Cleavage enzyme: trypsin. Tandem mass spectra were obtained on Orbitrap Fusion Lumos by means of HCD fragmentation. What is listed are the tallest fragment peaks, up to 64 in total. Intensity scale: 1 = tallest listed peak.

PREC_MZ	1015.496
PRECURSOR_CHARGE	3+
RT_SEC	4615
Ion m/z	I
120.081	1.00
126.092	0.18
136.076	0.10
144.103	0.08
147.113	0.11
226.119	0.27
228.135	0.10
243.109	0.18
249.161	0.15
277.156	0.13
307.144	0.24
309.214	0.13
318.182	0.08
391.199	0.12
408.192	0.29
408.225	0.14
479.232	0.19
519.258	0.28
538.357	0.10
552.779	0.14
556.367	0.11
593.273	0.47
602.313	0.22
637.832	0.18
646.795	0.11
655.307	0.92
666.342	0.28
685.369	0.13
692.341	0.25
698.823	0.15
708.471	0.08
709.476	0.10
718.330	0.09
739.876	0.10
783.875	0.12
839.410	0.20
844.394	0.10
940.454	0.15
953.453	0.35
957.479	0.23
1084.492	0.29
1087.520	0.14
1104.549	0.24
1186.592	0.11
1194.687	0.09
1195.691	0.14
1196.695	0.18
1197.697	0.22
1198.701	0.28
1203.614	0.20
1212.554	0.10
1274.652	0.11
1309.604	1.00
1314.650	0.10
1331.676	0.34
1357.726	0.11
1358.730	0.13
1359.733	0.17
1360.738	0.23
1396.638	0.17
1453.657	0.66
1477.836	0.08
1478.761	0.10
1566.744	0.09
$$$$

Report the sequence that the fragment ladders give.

With m/z 1015.496 and charge 3+, the precursor has a neutral mass of 3043.466 Da.

y series, C-terminal end first, starting from the mass of water plus a proton (19.018):
y1 147.113: +128.095 = K
y2 307.144: +160.031 = C(+57.02)
y3 408.192: +101.048 = T
y4 479.232: +71.040 = A
y5 593.273: +114.041 = N
y6 692.341: +99.068 = V
y7 839.410: +147.069 = F
y8 953.453: +114.043 = N
y9 1084.492: +131.039 = M
y10 1212.554: +128.062 = Q
y11 1309.604: +97.050 = P
y12 1396.638: +87.034 = S
y13 1453.657: +57.019 = G
y14 1566.744: +113.087 = L/I
Difference between MH+ and the last y ion: 1477.73 = a stretch of undetermined residues

b ions: N-terminus first, starting mass one proton (1.007):
b2 277.156: +276.149 = tentatively L/I + Y, order unknown
b3 391.199: +114.043 = N
b4 519.258: +128.059 = Q
b? 844.394: +325.136 = a stretch of undetermined residues
b? 957.479: +113.085 = L/I
b? 1104.549: +147.070 = F
b? 1203.614: +99.065 = V
b? 1274.652: +71.038 = A
b? 1331.676: +57.024 = G

Across the two ladders, b 1331.676 to the complement of y 1566.744: 147.06 = F

Sequence with mass gaps: {276.149}NQ{325.136}LFVAGFLGSPQMNFVNATC[Carbamidomethyl]K. Read L as L or I.

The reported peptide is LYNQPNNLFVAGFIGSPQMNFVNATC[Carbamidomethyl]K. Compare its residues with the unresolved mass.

Gap 276.149 -> LY (276.147)
Gap 325.136 -> PNN (325.139)
Peptide mass: 3043.468 Da (calculated).

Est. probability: 99%
Ion assignments: 147.113 -> y1, 307.144 -> y2, 408.192 -> y3, 479.232 -> y4, 593.273 -> y5, 692.341 -> y6, 839.410 -> y7, 953.453 -> y8, 1084.492 -> y9, 1212.554 -> y10, 1309.604 -> y11, 655.307 -> y11++, 1396.638 -> y12, 698.823 -> y12++, 1453.657 -> y13, 1566.744 -> y14, 783.875 -> y14++, 277.156 -> b2, 391.199 -> b3, 519.258 -> b4, 844.394 -> b7, 957.479 -> b8, 1104.549 -> b9, 1203.614 -> b10, 1274.652 -> b11, 1331.676 -> b12, 646.795 -> y11-NH3++, 718.330 -> y13-H2O++, 940.454 -> b8-NH3, 1087.520 -> b9-NH3, 1186.592 -> b10-NH3, 1314.650 -> b12-NH3, 249.161 -> a2, 226.119 -> int(QP), 228.135 -> int(NL), 243.109 -> int(NQ), 318.182 -> int(FVA), 685.369 -> int(PNNLFV), 120.081 -> imm F, 136.076 -> imm Y